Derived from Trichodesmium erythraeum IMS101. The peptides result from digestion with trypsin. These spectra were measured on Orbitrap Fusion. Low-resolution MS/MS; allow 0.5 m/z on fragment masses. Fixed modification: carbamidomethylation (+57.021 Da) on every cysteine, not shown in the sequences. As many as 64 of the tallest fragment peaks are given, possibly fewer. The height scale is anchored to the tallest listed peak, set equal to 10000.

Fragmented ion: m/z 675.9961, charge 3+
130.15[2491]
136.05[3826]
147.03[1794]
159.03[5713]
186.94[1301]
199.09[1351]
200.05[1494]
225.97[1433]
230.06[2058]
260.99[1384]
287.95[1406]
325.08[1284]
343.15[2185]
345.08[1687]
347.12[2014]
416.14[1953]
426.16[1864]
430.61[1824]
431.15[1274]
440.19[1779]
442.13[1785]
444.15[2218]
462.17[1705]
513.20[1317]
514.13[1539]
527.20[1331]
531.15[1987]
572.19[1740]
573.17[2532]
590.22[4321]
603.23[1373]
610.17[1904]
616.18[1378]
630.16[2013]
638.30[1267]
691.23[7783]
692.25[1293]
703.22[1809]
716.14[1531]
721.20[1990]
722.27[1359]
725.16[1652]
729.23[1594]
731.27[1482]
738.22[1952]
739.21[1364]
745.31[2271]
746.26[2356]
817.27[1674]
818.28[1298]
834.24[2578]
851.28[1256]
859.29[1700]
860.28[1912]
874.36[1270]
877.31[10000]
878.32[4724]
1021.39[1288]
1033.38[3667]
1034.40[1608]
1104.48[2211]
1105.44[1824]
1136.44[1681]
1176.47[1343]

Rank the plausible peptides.
ANNSMYGLAAGVWTQDVTK, probability 99%

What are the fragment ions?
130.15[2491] ?
136.05[3826] imm. Y
147.03[1794] y1+
159.03[5713] imm. W
186.94[1301] ?
199.09[1351] ?
200.05[1494] ?
225.97[1433] ?
230.06[2058] y2-H2O+
260.99[1384] ?
287.95[1406] ?
325.08[1284] ?
343.15[2185] ?
345.08[1687] ?
347.12[2014] y3+
416.14[1953] ?
426.16[1864] ?
430.61[1824] ?
431.15[1274] ?
440.19[1779] ?
442.13[1785] ?
444.15[2218] y4-H2O+
462.17[1705] y4+
513.20[1317] ?
514.13[1539] ?
527.20[1331] ?
531.15[1987] ?
572.19[1740] y5-H2O+
573.17[2532] y5-NH3+
590.22[4321] y5+
603.23[1373] ?
610.17[1904] ?
616.18[1378] ?
630.16[2013] ?
638.30[1267] ?
691.23[7783] y6+
692.25[1293] y6+ 13C
703.22[1809] ?
716.14[1531] ?
721.20[1990] b7-NH3+
722.27[1359] ?
725.16[1652] ?
729.23[1594] ?
731.27[1482] ?
738.22[1952] b7+
739.21[1364] ?
745.31[2271] ?
746.26[2356] ?
817.27[1674] ?
818.28[1298] ?
834.24[2578] b8-NH3+
851.28[1256] b8+
859.29[1700] y7-H2O+
860.28[1912] y7-NH3+
874.36[1270] ?
877.31[10000] y7+
878.32[4724] y7+ 13C
1021.39[1288] ?
1033.38[3667] y9+
1034.40[1608] y9+ 13C
1104.48[2211] y10+
1105.44[1824] y10+ 13C
1136.44[1681] ?
1176.47[1343] ?

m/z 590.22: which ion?
m/z 590.22 is y5+: the last 5 residues (QDVTK), charge 1+.

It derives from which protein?
Aldehyde dehydrogenase (Acceptor) (Tery_2599, Q111M9), residues 415 to 433.